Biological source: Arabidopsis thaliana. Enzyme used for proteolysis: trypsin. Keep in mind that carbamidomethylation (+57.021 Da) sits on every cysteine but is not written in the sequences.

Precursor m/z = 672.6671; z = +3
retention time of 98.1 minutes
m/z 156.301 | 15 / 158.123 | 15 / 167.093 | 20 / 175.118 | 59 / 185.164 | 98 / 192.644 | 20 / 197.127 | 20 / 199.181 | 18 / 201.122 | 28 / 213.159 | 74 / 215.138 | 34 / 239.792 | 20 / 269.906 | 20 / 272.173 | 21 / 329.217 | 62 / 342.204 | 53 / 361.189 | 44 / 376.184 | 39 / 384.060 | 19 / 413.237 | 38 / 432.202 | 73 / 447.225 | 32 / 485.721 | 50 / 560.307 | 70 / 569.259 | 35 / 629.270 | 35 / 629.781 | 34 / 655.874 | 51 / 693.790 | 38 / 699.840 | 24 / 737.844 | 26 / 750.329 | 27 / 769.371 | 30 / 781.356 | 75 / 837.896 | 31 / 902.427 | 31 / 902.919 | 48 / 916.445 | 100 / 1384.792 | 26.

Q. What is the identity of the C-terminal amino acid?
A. The residue is arginine (R).

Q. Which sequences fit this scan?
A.
  LVELSSEDNIFLSHPCR	99%

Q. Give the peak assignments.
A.
175.118	y1
185.164	a2
201.122	internal-LS
213.159	b2
342.204	b3
376.184	y6-H2O^2+
432.202	y3
569.259	y4
737.844	y12^2+
769.371	y6
781.356	y13^2+
837.896	y14^2+
902.427	y15^2+
916.445	y7

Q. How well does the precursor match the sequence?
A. Error +0.6 ppm vs. calculated m/z 672.6667.

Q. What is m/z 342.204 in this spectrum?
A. m/z 342.204 is due to b3, that is, the first 3 residues (LVE), charge 1+.

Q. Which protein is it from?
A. BEACH domain-containing protein B (BCHB, F4I9T0), residues 1232 to 1248; number of other genes with the same peptide: 7.